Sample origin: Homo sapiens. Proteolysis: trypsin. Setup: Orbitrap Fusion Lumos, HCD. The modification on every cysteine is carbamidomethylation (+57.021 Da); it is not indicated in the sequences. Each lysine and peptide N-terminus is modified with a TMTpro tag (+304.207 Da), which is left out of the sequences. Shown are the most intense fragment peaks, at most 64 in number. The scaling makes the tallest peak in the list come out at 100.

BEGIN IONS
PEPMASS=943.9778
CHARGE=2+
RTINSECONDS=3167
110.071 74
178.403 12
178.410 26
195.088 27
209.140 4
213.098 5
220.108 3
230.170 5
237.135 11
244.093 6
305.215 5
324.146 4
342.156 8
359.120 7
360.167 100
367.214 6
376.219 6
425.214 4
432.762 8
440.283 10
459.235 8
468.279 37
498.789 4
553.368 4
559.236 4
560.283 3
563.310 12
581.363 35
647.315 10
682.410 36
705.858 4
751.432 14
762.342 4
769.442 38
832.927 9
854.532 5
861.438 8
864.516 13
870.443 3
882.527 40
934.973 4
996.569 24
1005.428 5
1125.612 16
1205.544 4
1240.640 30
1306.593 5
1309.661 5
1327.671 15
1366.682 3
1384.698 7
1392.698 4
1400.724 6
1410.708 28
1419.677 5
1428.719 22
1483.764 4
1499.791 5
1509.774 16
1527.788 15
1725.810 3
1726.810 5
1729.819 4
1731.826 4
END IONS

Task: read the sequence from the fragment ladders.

The precursor sits at m/z 943.9778 with charge 2+, so the neutral mass is 1885.941 Da.

y ions, from the C-terminus, starting at water plus a proton (19.018):
y 360.167: +341.149 = a gap, not read here
y 459.235: +99.068 = V
y 560.283: +101.048 = T
y 647.315: +87.032 = S
y 762.342: +115.027 = D
y 1005.428: +243.086 = a gap, perhaps D + Q, or E + N, or G + W
y 1205.544: +200.116 = a gap, perhaps L/I + S, or T + V
y 1306.593: +101.049 = T
y 1419.677: +113.084 = L/I
Taking the last y ion from MH+ leaves 467.27 = Y with the terminal +304.21

b fragments, read from the N-terminus, starting with one proton (1.007):
b1 468.279: +467.272 = Y with the terminal +304.21
b2 581.363: +113.084 = L/I
b3 682.410: +101.047 = T
b4 769.442: +87.032 = S
b5 882.527: +113.085 = L/I
b6 996.569: +114.042 = N
b7 1125.612: +129.043 = E
b8 1240.640: +115.028 = D
b9 1327.671: +87.031 = S
b10 1428.719: +101.048 = T
b11 1527.788: +99.069 = V
From the last b ion up to MH+ less water: 341.15 = a gap, not read here

Putting the steps together: YLTSLNEDSTV{341.149}. This is not a full sequence. Each L may be isoleucine.

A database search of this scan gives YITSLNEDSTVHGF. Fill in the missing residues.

341.149 Da is HGF, whose residues add up to 341.149.
The whole peptide comes to 1885.938 Da, against 1885.941 measured.

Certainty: 99%
Peak annotations: 360.167 y3 +HGF | 459.235 y4 +V | 560.283 y5 +T | 647.315 y6 +S | 762.342 y7 +D | 1005.428 y9 +NE | 1205.544 y11 +SL | 1306.593 y12 +T | 1419.677 y13 +I | 468.279 b1 +Y | 581.363 b2 +I | 682.410 b3 +T | 769.442 b4 +S | 882.527 b5 +L | 996.569 b6 +N | 1125.612 b7 +E | 1240.640 b8 +D | 1327.671 b9 +S | 1428.719 b10 +T | 1527.788 b11 +V | 832.927 b12^2 +H | 861.438 b13^2 +G | 342.156 y3-H2O | 751.432 b4-H2O | 864.516 b5-H2O | 1309.661 b9-H2O | 1410.708 b10-H2O | 1509.774 b11-H2O | 440.283 a1 | 553.368 a2 | 854.532 a5 | 1400.724 a10 | 1499.791 a11 | 934.973 prec-H2O^2 | 195.088 HG internal | 209.140 VH-CO internal | 237.135 VH internal | 244.093 NE internal | 359.120 NED internal | 425.214 STVH internal | 110.071 Imm-H | 305.215 intact tag